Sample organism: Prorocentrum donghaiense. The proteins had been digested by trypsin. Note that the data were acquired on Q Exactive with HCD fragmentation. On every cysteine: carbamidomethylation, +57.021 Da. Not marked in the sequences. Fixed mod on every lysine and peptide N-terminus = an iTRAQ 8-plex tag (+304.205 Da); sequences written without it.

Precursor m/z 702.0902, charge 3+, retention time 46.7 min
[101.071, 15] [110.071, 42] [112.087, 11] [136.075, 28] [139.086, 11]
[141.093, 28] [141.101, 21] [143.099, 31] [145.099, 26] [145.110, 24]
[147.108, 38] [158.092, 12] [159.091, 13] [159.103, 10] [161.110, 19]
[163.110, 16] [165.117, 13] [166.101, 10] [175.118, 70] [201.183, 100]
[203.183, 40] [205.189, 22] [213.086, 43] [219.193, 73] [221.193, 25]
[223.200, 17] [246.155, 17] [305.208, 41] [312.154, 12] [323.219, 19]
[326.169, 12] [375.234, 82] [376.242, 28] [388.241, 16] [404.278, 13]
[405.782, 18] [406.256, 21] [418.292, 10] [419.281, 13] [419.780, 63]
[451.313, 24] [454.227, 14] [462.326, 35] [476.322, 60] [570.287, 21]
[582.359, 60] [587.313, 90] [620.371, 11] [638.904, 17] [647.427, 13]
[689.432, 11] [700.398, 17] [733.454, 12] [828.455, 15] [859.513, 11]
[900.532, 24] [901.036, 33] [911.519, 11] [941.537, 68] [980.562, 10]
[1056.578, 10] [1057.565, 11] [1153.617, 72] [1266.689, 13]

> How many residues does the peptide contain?
A total of 13 residues.

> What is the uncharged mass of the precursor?
With 1.00728 as the proton mass, (m/z − 1.00728) × 3 = 2103.249 Da.

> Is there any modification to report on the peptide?
None.

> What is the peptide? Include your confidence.
TKLPDLQIPDVTR, 99%

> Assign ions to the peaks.
Q immonium 101.071, R-NH3 immonium 112.087, y(1)-NH3 158.092, y(1) 175.118, internal PDV 312.154, internal LPD 326.169, y(3) 375.234, b(1) 406.256, b(2)^2 419.780, internal PDLQ 454.227, b(3)^2 476.322, y(5)-NH3 570.287, b(5)^2 582.359, y(5) 587.313, b(6)^2 638.904, y(6) 700.398, y(7) 828.455, y(8) 941.537, y(9) 1056.578, y(10) 1153.617, y(11) 1266.689

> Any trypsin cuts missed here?
The missed-cleavage count is 1, with no cut after K2.

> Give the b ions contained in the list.
b1, b2, b3, b5 and b6.